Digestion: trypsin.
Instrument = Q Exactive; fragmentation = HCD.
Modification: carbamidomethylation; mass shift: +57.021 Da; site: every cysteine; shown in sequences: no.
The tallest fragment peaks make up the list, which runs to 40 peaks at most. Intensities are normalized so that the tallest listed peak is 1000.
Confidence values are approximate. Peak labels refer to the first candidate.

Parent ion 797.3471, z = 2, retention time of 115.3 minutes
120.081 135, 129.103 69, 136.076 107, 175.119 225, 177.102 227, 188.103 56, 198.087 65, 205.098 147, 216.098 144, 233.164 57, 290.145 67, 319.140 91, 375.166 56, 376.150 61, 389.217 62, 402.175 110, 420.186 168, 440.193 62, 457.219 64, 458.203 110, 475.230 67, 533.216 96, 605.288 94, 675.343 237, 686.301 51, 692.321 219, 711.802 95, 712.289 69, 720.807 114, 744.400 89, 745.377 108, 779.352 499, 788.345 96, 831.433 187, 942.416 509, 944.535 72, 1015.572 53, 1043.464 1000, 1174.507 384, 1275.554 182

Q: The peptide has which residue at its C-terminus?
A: That is arginine (R).

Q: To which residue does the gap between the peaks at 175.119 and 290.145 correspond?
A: The difference is 115.026, which corresponds to aspartate (D), residue mass 115.027.

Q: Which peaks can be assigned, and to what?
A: 120.081 imm F; 136.076 imm Y; 175.119 y1+; 177.102 a2+; 188.103 NT-CO internal; 198.087 NT-H2O internal; 205.098 b2+; 216.098 NT internal; 290.145 y2+; 319.140 b3+; 389.217 y3+; 402.175 b4-H2O+; 420.186 b4+; 533.216 b5-H2O+; 605.288 y5+; 686.301 y12-H2O++; 692.321 y6+; 779.352 y7+; 788.345 p-H2O++; 942.416 y8+; 1043.464 y9+; 1174.507 y10+; 1275.554 y11+

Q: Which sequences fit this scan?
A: GFNTMTYSSSEVDR 0.99